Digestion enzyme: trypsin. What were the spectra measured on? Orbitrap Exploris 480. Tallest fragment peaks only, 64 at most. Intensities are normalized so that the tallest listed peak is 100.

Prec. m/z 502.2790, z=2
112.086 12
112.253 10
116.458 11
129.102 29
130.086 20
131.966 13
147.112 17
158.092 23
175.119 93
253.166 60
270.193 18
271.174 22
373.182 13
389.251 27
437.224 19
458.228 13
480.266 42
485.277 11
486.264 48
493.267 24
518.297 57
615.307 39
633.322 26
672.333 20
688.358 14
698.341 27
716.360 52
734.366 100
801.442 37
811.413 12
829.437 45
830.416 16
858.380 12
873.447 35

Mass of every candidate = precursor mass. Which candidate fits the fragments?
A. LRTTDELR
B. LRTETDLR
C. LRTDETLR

(C)

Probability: 99%
Ions assigned: Imm-R-NH3 (112.086); y1-NH3 (158.092); y1 (175.119); b2-NH3 (253.166); b2 (270.193); y2-NH3 (271.174); internal-RTD (373.182); y3 (389.251); y7-NH3(2+) (437.224); b4 (486.264); parent-H2O(2+) (493.267); y4 (518.297); b5 (615.307); y5 (633.322); a6 (688.358); b6-H2O (698.341); b6 (716.360); y6 (734.366); a7 (801.442); b7 (829.437); y7-NH3 (873.447)